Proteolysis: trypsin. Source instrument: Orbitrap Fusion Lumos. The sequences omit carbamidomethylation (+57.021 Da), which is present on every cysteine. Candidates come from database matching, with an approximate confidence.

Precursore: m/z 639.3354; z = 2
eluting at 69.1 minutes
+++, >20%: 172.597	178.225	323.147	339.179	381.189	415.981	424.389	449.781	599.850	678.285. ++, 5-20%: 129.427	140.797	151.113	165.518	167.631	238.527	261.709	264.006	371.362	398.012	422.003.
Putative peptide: QGHEYVILYR - 0.60; or something else - 0.40
Observed mass: 1276.656 Da
Ions assigned: 323.147 (b3)